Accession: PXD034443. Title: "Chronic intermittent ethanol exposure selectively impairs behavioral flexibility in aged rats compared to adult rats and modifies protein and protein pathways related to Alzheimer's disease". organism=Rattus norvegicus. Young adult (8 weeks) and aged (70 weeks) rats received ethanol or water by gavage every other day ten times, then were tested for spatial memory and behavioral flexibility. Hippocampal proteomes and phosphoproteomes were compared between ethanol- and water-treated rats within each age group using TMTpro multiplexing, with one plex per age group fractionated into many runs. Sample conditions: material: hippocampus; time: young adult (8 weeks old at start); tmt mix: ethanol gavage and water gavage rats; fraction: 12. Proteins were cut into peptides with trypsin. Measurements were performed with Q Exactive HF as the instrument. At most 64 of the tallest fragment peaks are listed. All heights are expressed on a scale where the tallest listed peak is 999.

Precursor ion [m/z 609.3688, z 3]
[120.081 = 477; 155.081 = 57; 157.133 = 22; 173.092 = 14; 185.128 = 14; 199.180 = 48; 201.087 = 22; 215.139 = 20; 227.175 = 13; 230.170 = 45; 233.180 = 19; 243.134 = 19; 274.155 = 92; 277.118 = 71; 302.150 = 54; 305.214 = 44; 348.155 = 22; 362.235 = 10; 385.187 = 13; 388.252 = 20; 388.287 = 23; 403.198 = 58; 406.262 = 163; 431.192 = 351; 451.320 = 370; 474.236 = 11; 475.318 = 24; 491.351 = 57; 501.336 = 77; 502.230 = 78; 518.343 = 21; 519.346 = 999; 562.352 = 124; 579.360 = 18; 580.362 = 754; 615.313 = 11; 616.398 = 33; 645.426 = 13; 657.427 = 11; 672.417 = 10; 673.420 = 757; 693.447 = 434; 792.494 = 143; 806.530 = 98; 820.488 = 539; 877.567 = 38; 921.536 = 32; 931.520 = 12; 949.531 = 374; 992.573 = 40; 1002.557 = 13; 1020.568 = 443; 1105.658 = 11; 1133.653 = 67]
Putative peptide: [TMTpro]-TIPGFEALIEK[TMTpro]
Estimated confidence: very high, 99%
Modified residues: a TMTpro tag on the N-terminus and a TMTpro tag on K11; Elemental formula: C73[13C]14H142N14[15N]4O23; Precursor error: -0.0 ppm; Matched intensity: 95%; Bonds covered: 10 of 10; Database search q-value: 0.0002; Precursor neutral mass: 1825.085 Da; Order not shown by the fragments: none
Fragment ions:
immonium F	120.081
int PG	155.081
int AL-CO	157.133
int EA-CO	173.092
int AL	185.128
int LI-CO	199.180
int EA	201.087
int IE-CO	215.139
int LI	227.175
int IE	243.134
int FE	277.118
int PGF	302.150
whole tag	305.214
int FEA	348.155
b1	406.262
int PGFE	431.192
y1	451.320
a2	491.351
b2-H2O	501.336
int PGFEA	502.230
b2	519.346
y2-H2O	562.352
y2	580.362
int PGFEAL	615.313
b3	616.398
a4	645.426
b4	673.420
y3	693.447
a5	792.494
y4	806.530
b5	820.488
y5	877.567
a6	921.536
b6-H2O	931.520
b6	949.531
a7	992.573
b7-H2O	1002.557
b7	1020.568
a8	1105.658
b8	1133.653